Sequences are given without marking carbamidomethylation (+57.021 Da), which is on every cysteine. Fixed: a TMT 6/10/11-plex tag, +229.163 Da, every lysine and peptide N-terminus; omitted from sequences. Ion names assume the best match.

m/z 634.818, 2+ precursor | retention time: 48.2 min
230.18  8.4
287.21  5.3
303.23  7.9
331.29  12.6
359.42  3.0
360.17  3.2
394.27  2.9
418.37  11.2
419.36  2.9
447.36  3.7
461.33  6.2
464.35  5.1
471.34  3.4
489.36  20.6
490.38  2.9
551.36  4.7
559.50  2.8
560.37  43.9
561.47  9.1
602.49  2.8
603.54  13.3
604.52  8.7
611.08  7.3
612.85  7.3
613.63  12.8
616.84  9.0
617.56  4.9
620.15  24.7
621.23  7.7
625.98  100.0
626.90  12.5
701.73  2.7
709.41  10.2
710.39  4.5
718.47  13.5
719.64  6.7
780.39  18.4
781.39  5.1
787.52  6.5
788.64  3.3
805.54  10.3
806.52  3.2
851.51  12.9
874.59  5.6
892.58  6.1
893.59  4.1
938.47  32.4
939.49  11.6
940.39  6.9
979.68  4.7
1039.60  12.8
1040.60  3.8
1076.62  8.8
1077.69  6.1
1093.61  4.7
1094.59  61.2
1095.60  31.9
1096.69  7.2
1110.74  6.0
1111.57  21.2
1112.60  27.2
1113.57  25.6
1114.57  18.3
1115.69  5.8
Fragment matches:
ion	m/z
a1	303.23
b1	331.29
y3-NH3	360.17
b2	418.37
b2 isotope	419.36
a3	461.33
y4	464.35
b3-H2O	471.34
b3	489.36
b3 isotope	490.38
y5	551.36
b4	560.37
b4 isotope	561.47
precursor-H2O++	625.98
y7	709.41
y7 isotope	710.39
b6	718.47
b6 isotope	719.64
y8	780.39
y8 isotope	781.39
b7-H2O	787.52
b7-H2O isotope	788.64
b7	805.54
b7 isotope	806.52
y9	851.51
b8-H2O	874.59
b8	892.58
b8 isotope	893.59
y10	938.47
y10 isotope	939.49
b9	979.68
b10-H2O	1076.62
b10-H2O isotope	1077.69
b10	1094.59
b10 isotope	1095.60
Top candidate: TSAAASSSSDR (99%)
Mods: only the fixed ones; Calculated mass: 1267.6207 Da; Explained intensity: 64%; Bonds covered: 9 of 10; Observed mass: 1267.621 Da; Residues the ladder does not order: A5-S6

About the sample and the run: Source organism: Synechococcus elongatus PCC 7942 = FACHB-805. The sample: strain: PCC 7942; time: dawn; extract: soluble supernatant fraction. The digest was prepared with trypsin. Mass spectrometer: Orbitrap Fusion Lumos. Fragmentation method: CID. The fragment scans are low resolution (about ±0.5 m/z).